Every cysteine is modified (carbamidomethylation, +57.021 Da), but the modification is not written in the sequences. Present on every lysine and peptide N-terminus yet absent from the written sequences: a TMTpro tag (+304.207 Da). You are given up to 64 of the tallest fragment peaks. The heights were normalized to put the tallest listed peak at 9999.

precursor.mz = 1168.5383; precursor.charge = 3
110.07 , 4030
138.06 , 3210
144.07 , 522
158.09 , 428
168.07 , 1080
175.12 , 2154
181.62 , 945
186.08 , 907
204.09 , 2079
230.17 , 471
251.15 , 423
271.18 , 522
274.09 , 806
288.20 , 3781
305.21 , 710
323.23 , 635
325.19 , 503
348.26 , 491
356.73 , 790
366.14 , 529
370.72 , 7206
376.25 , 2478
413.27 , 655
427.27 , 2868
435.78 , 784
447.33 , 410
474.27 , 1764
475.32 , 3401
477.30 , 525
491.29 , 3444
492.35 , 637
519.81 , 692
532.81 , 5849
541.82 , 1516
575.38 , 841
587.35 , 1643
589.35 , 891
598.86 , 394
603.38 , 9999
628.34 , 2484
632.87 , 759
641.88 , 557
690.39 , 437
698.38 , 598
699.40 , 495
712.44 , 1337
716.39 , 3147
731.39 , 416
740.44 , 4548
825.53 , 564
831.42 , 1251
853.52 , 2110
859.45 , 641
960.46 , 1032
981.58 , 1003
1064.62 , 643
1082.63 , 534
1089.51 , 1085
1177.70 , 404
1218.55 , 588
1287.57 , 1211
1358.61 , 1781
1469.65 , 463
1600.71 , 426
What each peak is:
175.12  y1
288.20  y2
474.27  y4
587.35  y5
716.39  y6
831.42  y7
960.46  y8
1089.51  y9
1218.55  y10
376.25  b1
475.32  b2
603.38  b3
740.44  b4
370.72  b4²⁺
853.52  b5
427.27  b5²⁺
981.58  b6
491.29  b6²⁺
1082.63  b7
541.82  b7²⁺
158.09  y1-NH3
271.18  y2-NH3
698.38  y6-H2O
1287.57  y11-H3PO4
1358.61  y12-H3PO4
1600.71  y14-H3PO4
1064.62  b7-H2O
532.81  b7-H2O²⁺
1177.70  b8-H2O
589.35  b8-H2O²⁺
632.87  b9-H3PO4²⁺
348.26  a1
447.33  a2
575.38  a3
712.44  a4
825.53  a5
251.15  internal HL
110.07  Imm-H
305.21  whole tag
What it could be: {"AVQHLQTIS[Phospho]NLSENQAS[Phospho]EEEDELGELR": "50%", "AVQHLQTISNLS[Phospho]ENQAS[Phospho]EEEDELGELR": "40%", "AVQHLQT[Phospho]ISNLSENQAS[Phospho]EEEDELGELR": "10%"}
Source protein: Protein phosphatase 1 regulatory subunit 1B (Ppp1r1b, Q60829)
Residues: 81-107
Organism: Mus musculus
Measured neutral mass: 3502.593 Da

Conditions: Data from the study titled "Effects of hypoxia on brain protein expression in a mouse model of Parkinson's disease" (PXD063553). The sample under study is from Mus musculus. The protease here was trypsin. The method of fragmentation was HCD.